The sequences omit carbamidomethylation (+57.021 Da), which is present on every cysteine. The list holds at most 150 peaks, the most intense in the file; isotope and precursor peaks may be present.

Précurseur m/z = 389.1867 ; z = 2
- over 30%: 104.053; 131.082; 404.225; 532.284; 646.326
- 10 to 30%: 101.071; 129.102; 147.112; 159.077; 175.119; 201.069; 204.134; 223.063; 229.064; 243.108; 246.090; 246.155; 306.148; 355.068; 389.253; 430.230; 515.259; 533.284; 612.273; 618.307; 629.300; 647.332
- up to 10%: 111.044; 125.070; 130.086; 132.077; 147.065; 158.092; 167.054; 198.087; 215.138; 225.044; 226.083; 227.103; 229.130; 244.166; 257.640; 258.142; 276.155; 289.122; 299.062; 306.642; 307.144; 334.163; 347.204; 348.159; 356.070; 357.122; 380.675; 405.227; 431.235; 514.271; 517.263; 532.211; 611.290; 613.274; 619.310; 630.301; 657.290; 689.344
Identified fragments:
175.119 → y1+
246.155 → y2+
347.204 → y3+
404.225 → y4+
532.284 → y5+
646.326 → y6+
246.090 → b2+
158.092 → y1-NH3+
229.130 → y2-NH3+
514.271 → y5-H2O+
515.259 → y5-NH3+
257.640 → y5-H2O++
629.300 → y6-NH3+
229.064 → b2-NH3+
357.122 → b3-NH3+
380.675 → prec-NH3++
131.082 → GT-CO internal
159.077 → GT internal
243.108 → NQ internal
101.071 → Imm-Q
104.053 → Imm-M
258.142 → y5-H2O++ iso1
405.227 → y4+ iso1
533.284 → y5+ iso1
630.301 → y6-NH3+ iso1
647.332 → y6+ iso1
Sequence: MNQGTAR, probability 0.99
Mods: none | Calculated mass: 776.3599 Da | Error: -1.4 ppm | Intensity explained: 65% | Bond coverage: 6 of 6 | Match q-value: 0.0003 | Protein match: Matrin-3 (MATR3, P43243) | Taxon: Homo sapiens | Measured neutral mass: 776.359 Da | Stretches of unproven order: none

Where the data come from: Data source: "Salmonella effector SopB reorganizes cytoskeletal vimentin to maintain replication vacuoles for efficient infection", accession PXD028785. Taxonomy: Homo sapiens. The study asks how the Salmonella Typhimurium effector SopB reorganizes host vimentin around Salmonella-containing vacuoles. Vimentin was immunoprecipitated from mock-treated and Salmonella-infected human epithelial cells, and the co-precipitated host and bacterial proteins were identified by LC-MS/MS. Conditions of this sample: material: cell lysate; extract: anti-vimentin immunoprecipitation. Digested with trypsin. Setup: Q Exactive HF, HCD.